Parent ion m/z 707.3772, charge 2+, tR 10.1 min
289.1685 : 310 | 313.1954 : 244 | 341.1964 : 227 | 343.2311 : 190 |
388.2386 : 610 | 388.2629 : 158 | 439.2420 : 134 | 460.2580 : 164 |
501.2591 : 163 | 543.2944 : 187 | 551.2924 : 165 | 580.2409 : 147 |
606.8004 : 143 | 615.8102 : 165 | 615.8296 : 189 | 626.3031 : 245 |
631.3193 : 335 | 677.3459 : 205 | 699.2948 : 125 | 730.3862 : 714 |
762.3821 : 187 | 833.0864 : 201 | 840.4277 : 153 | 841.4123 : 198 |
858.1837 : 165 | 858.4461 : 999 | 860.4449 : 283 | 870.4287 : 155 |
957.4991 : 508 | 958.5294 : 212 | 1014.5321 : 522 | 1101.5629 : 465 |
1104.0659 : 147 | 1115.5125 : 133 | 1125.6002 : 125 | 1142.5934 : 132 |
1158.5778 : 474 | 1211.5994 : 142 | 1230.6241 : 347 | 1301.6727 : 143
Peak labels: 631.3193 y5; 730.3862 y6; 858.4461 y7; 957.4991 y8; 1014.5321 y9; 1101.5629 y10; 551.2924 y10++; 1158.5778 y11; 1125.6002 b12; 840.4277 y7-H2O; 841.4123 y7-NH3; 1211.5994 y12-H2O; 606.8004 y12-NH3++
Proposed sequence: IAAGSGVQVQDVNR
Match confidence: 99%
Molecular formula: C58H100N20O21 | Calculated monoisotopic mass: 1412.7372 Da | Stretches of unproven order: I1-A3, Q10-V12, N13-R14

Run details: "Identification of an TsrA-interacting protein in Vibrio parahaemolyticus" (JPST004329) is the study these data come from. Conditions of this sample: organism: Vibrio parahaemolyticus; strain: RIMD2210633. enzyme=trypsin.